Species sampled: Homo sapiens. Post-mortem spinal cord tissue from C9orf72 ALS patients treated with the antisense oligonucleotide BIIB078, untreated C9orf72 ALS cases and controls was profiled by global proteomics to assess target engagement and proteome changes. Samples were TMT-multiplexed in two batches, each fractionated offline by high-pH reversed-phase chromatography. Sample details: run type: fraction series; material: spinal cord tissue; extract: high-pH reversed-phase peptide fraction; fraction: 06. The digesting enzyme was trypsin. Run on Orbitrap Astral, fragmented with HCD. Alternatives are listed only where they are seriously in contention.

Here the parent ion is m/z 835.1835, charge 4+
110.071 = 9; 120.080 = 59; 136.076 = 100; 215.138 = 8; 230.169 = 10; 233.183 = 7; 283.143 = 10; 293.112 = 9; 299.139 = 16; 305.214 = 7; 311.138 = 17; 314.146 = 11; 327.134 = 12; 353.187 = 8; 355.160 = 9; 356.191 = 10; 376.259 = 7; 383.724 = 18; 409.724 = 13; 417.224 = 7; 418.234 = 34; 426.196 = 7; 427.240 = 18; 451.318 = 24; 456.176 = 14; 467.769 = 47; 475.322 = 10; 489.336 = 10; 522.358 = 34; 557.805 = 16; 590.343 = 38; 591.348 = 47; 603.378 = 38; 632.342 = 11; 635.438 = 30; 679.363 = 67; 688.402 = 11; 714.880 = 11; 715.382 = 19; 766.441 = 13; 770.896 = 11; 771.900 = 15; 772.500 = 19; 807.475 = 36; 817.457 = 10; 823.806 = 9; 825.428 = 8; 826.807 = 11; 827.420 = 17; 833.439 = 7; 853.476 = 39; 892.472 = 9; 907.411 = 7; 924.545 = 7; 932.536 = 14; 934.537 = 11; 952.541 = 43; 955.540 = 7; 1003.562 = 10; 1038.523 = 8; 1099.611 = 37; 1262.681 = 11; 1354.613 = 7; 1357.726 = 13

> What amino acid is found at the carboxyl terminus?
That is lysine (K).

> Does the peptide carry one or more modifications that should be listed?
Yes, namely a TMTpro tag on the N-terminus, carbamidomethylation on C19 and a TMTpro tag on K23.

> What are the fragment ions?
[(451.318, "y(1)"), (522.358, "y(2)"), (635.438, "y(3)"), (772.500, "y(4)"), (932.536, "y(5)"), (1003.562, "y(6)"), (1357.726, "y(9)"), (679.363, "y(9)^2"), (714.880, "y(10)^2"), (771.900, "y(11)^2"), (892.472, "y(13)^2"), (1038.523, "y(15)^2"), (489.336, "b(2)"), (603.378, "b(3)"), (766.441, "b(4)"), (853.476, "b(5)"), (952.541, "b(6)"), (1099.611, "b(7)"), (1262.681, "b(8)"), (557.805, "y(7)-17^2"), (827.420, "y(12)-17^2"), (934.537, "b(6)-18"), (924.545, "a(6)"), (283.143, "int(FY-28)"), (293.112, "int(YE)"), (299.139, "int(YY-28)"), (311.138, "int(FY)"), (314.146, "int(QNA)"), (327.134, "int(YY)"), (355.160, "int(PEQ)"), (356.191, "int(IQN)"), (426.196, "int(APEQ)"), (456.176, "int(YYE)"), (110.071, "immonium H"), (120.080, "immonium F"), (136.076, "immonium Y"), (305.214, "cleaved tag"), (715.382, "y(10)^2 13C")]

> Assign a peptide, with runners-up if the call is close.
1) [+304.2071]-ALNYSVFYYEIQNAPEQAC[+57.0215]HLAK[+304.2071] - confident

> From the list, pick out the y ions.
y1, y2, y3, y4, y5, y6, y9, y10, y11, y13 and y15.

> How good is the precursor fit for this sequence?
The theoretical value, m/z 835.1847, yields a relative error of -1.5 ppm.

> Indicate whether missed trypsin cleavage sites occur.
No missed cleavages.